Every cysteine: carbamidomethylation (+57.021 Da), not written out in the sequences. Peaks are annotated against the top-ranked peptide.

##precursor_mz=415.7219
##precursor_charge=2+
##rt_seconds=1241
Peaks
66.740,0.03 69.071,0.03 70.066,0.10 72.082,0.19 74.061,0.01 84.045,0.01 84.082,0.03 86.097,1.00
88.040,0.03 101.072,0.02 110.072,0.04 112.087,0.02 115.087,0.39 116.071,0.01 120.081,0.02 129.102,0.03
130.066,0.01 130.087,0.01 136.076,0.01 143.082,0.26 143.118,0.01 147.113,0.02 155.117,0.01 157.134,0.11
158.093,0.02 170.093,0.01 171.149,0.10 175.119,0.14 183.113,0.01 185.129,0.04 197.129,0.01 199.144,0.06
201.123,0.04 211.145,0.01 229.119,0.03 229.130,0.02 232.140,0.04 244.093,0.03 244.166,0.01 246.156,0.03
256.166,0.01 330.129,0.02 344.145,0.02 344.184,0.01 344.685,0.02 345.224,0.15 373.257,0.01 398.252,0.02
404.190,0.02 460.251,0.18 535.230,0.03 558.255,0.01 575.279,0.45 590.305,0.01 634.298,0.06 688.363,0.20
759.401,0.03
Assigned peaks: 175.119 (y1+); 246.156 (y2+); 345.224 (y3+); 460.251 (y4+); 575.279 (y5+); 688.363 (y6+); 344.685 (y6++); 759.401 (y7+); 143.082 (b2+); 256.166 (b3+); 158.093 (y1-NH3+); 229.130 (y2-NH3+); 558.255 (y5-NH3+); 115.087 (a2+); 157.134 (AI-CO internal); 185.129 (AI internal); 201.123 (ID-CO internal); 229.119 (ID internal); 330.129 (DDV internal); 344.145 (IDD internal); 72.082 (imm. V); 86.097 (imm. L/I); 88.040 (imm. D); 112.087 (imm. R-NH3)
Call: AAIDDVAR (firm)
Theoretical neutral mass: 829.4294 Da
Mass error: -0.2 ppm
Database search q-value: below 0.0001
Measured neutral mass: 829.429 Da
Order not fixed by the main ion series: none

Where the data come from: The material is from Paracoccus denitrificans PD1222. Cleavage enzyme: trypsin. Measured on Q Exactive.